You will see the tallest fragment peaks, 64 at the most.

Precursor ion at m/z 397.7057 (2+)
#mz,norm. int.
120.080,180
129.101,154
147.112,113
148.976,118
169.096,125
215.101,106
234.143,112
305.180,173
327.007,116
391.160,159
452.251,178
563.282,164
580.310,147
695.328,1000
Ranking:
* VDQFASK [0.99]
Chemical formula: C35H55N9O12
Theoretical neutral mass: 793.3970 Da
Mass error: -0.2 ppm
Bond coverage: 6 of 6
Protein match: DamX-related protein (VC_A0573, Q9KM16)
Protein positions: 119-125
Measured neutral mass: 793.397 Da
Stretches of unproven order: none
Assignments:
m/z 147.112: y1
m/z 234.143: y2
m/z 305.180: y3
m/z 452.251: y4
m/z 580.310: y5
m/z 695.328: y6
m/z 215.101: b2
m/z 129.101: y1-H2O
m/z 563.282: y5-NH3
m/z 391.160: int DQF
m/z 120.080: immonium F

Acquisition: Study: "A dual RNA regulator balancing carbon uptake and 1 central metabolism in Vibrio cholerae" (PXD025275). In terms of species, the sample is from Vibrio cholerae O1 biovar El Tor str. N16961. Sample conditions: material: cell lysate immunoprecipitate; genotype: wild type with SPA-tagged vcdP over-expression plasmid; treatment: anti-FLAG pull-down; medium: LB; time: mid-log phase. Peptides were generated by digestion with trypsin. How were the spectra acquired? On Q Exactive Plus, using HCD.